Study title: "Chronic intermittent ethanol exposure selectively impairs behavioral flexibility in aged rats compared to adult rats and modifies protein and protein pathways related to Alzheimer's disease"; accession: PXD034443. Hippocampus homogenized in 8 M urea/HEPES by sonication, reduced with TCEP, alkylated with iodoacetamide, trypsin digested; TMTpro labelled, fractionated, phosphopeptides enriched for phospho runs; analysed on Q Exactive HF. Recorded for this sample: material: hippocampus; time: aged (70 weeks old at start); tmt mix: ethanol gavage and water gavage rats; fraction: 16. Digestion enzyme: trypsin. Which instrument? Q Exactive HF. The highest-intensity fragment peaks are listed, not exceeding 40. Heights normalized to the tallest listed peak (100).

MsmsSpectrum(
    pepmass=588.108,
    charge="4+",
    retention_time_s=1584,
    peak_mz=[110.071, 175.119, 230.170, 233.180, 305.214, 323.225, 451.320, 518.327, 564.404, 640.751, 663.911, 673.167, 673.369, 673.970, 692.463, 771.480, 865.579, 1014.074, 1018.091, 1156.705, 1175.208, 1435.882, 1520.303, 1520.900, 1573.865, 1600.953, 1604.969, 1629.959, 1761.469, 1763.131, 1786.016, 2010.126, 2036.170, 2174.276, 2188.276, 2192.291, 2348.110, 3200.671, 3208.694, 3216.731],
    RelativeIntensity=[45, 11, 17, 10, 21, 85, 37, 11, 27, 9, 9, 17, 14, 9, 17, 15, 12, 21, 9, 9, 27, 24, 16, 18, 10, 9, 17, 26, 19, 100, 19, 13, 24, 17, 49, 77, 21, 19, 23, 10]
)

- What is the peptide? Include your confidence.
  (tmtpro)-QK(tmtpro)PHGLGHGHQLK(tmtpro)
Estimated probability: 99%

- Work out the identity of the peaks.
  110.071 Imm-H | 305.214 tag ion | 451.320 y1 | 564.404 y2 | 663.911 b7 2+ | 692.463 y3 | 865.579 b2 | 1156.705 b5 | 1175.208 precursor 2+ | 1520.900 b9 | 1786.016 b11

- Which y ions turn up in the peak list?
  y1, y2 and y3.

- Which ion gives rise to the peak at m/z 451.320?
  At m/z 451.320 the ion is y1, which denotes the last residue (K), charge 1+.

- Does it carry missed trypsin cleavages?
  No, none.

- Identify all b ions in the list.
  b2, b5, b7, b9 and b11.